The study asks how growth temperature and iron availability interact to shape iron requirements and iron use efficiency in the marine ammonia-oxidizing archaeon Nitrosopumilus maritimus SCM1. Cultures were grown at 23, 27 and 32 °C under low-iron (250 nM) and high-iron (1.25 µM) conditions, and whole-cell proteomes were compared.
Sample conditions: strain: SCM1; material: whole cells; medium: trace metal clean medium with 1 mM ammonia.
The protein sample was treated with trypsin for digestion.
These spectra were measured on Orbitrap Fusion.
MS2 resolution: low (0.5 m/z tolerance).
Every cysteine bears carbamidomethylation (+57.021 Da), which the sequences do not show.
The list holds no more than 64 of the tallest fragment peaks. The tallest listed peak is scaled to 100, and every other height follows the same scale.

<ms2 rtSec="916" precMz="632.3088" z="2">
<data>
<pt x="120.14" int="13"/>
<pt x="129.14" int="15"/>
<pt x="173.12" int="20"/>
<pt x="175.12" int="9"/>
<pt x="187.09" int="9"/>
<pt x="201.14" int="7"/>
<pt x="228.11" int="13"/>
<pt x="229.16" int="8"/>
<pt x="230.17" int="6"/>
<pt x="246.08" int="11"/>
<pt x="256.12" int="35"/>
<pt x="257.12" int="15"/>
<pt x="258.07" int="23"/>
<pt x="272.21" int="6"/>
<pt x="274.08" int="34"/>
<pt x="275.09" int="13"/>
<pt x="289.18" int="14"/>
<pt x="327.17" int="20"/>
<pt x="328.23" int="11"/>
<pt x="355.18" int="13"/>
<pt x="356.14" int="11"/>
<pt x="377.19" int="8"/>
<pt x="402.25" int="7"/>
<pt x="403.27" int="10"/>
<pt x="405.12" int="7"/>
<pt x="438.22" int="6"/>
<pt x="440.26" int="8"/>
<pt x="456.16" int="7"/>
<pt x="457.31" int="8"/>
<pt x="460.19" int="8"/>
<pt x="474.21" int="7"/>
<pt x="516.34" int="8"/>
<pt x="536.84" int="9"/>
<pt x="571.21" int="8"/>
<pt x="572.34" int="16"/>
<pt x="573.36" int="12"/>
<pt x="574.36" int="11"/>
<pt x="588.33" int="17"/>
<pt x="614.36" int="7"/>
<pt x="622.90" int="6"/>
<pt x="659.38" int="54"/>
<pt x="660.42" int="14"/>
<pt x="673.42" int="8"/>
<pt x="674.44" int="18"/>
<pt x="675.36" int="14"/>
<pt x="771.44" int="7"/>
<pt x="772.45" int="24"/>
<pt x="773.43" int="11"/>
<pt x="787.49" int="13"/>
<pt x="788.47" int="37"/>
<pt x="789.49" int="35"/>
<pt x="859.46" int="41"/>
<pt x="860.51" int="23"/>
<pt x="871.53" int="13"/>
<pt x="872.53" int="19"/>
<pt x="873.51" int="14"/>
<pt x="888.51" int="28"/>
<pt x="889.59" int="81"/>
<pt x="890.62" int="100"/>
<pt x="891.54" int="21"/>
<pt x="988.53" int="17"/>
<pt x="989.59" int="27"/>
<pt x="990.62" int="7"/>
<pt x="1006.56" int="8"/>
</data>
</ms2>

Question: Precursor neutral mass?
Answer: The expression (m/z − 1.00728) × 2 evaluates to 1262.603 Da.

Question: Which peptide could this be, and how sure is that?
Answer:
1. ADAFSIAQNNGR	firm

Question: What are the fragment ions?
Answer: 175.12: y1, 460.19: y4, 588.33: y5, 659.38: y6, 772.45: y7, 859.46: y8, 1006.56: y9, 187.09: b2, 258.07: b3, 405.12: b4, 988.53: y9-H2O, 474.21: b5-H2O, 787.49: b8-NH3, 377.19: a4, 120.14: immonium F, 660.42: y6 M+1, 773.43: y7 M+1, 860.51: y8 M+1

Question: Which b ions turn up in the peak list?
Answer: b2, b3 and b4.

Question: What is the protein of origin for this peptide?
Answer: Histidine triad (HIT) protein (Nmar_0883, A9A268), residues 77 to 88.

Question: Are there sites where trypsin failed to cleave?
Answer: None were missed.